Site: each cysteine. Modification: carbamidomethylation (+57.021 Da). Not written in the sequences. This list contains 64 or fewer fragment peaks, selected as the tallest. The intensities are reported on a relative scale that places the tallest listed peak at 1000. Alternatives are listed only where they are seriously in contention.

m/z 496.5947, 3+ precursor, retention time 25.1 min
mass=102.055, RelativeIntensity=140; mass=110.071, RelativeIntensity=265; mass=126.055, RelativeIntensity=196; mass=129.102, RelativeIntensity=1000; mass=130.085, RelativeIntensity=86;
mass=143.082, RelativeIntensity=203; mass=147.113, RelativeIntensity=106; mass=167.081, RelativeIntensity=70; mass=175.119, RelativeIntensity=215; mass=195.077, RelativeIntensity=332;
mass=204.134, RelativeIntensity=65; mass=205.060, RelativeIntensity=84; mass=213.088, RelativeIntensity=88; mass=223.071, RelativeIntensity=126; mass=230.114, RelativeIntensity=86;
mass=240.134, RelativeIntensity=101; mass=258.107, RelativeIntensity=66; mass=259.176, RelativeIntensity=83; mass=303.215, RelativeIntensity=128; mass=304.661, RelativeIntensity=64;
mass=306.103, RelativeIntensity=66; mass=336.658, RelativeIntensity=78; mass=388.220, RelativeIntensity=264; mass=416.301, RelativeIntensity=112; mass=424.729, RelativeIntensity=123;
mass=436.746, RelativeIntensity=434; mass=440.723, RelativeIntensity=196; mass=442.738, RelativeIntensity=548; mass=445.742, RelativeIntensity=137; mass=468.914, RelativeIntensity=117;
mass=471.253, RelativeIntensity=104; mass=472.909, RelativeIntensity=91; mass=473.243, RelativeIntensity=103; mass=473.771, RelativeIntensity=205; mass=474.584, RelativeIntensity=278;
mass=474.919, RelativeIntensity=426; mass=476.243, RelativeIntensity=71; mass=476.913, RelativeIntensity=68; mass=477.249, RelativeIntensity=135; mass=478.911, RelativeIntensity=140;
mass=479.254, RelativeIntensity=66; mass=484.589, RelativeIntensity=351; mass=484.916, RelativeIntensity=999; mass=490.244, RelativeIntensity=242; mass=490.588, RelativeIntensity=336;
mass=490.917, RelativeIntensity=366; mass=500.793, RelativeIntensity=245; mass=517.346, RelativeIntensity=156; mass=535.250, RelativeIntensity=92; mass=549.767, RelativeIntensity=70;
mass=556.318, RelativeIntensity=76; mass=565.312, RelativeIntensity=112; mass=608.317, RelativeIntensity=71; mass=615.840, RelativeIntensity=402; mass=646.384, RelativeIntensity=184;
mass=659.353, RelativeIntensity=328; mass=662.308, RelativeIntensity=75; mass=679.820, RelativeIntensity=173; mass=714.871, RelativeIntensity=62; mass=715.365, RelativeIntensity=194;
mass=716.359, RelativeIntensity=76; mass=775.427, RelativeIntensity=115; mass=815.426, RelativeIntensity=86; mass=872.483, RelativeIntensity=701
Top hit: (ac)-QSTEKPEETLKR [0.99]
Modifications: acetylation on the N-terminus
Calculated mass: 1486.7627 Da
Bonds covered: 11 of 11
Precursor neutral mass: 1486.762 Da
Order not shown by the fragments: none
Annotation:
mass=102.055, RelativeIntensity=140, assignment=Imm-E; mass=110.071, RelativeIntensity=265, assignment=n/a; mass=126.055, RelativeIntensity=196, assignment=n/a; mass=129.102, RelativeIntensity=1000, assignment=n/a; mass=130.085, RelativeIntensity=86, assignment=n/a;
mass=143.082, RelativeIntensity=203, assignment=a1; mass=147.113, RelativeIntensity=106, assignment=n/a; mass=167.081, RelativeIntensity=70, assignment=n/a; mass=175.119, RelativeIntensity=215, assignment=y1; mass=195.077, RelativeIntensity=332, assignment=n/a;
mass=204.134, RelativeIntensity=65, assignment=n/a; mass=205.060, RelativeIntensity=84, assignment=n/a; mass=213.088, RelativeIntensity=88, assignment=n/a; mass=223.071, RelativeIntensity=126, assignment=n/a; mass=230.114, RelativeIntensity=86, assignment=a2;
mass=240.134, RelativeIntensity=101, assignment=n/a; mass=258.107, RelativeIntensity=66, assignment=b2; mass=259.176, RelativeIntensity=83, assignment=y4^2; mass=303.215, RelativeIntensity=128, assignment=y2; mass=304.661, RelativeIntensity=64, assignment=n/a;
mass=306.103, RelativeIntensity=66, assignment=n/a; mass=336.658, RelativeIntensity=78, assignment=n/a; mass=388.220, RelativeIntensity=264, assignment=y6^2; mass=416.301, RelativeIntensity=112, assignment=y3; mass=424.729, RelativeIntensity=123, assignment=n/a;
mass=436.746, RelativeIntensity=434, assignment=y7^2; mass=440.723, RelativeIntensity=196, assignment=n/a; mass=442.738, RelativeIntensity=548, assignment=n/a; mass=445.742, RelativeIntensity=137, assignment=n/a; mass=468.914, RelativeIntensity=117, assignment=n/a;
mass=471.253, RelativeIntensity=104, assignment=n/a; mass=472.909, RelativeIntensity=91, assignment=n/a; mass=473.243, RelativeIntensity=103, assignment=n/a; mass=473.771, RelativeIntensity=205, assignment=n/a; mass=474.584, RelativeIntensity=278, assignment=n/a;
mass=474.919, RelativeIntensity=426, assignment=n/a; mass=476.243, RelativeIntensity=71, assignment=n/a; mass=476.913, RelativeIntensity=68, assignment=n/a; mass=477.249, RelativeIntensity=135, assignment=n/a; mass=478.911, RelativeIntensity=140, assignment=n/a;
mass=479.254, RelativeIntensity=66, assignment=n/a; mass=484.589, RelativeIntensity=351, assignment=n/a; mass=484.916, RelativeIntensity=999, assignment=n/a; mass=490.244, RelativeIntensity=242, assignment=n/a; mass=490.588, RelativeIntensity=336, assignment=precursor-H2O^3;
mass=490.917, RelativeIntensity=366, assignment=precursor-NH3^3; mass=500.793, RelativeIntensity=245, assignment=y8^2; mass=517.346, RelativeIntensity=156, assignment=y4; mass=535.250, RelativeIntensity=92, assignment=n/a; mass=549.767, RelativeIntensity=70, assignment=n/a;
mass=556.318, RelativeIntensity=76, assignment=y9-H2O^2; mass=565.312, RelativeIntensity=112, assignment=y9^2; mass=608.317, RelativeIntensity=71, assignment=n/a; mass=615.840, RelativeIntensity=402, assignment=y10^2; mass=646.384, RelativeIntensity=184, assignment=y5;
mass=659.353, RelativeIntensity=328, assignment=y11^2; mass=662.308, RelativeIntensity=75, assignment=n/a; mass=679.820, RelativeIntensity=173, assignment=n/a; mass=714.871, RelativeIntensity=62, assignment=n/a; mass=715.365, RelativeIntensity=194, assignment=n/a;
mass=716.359, RelativeIntensity=76, assignment=n/a; mass=775.427, RelativeIntensity=115, assignment=y6; mass=815.426, RelativeIntensity=86, assignment=n/a; mass=872.483, RelativeIntensity=701, assignment=y7

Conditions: This sample is of Homo sapiens origin. Digestion protease: trypsin. The technique used to fragment the peptides was HCD.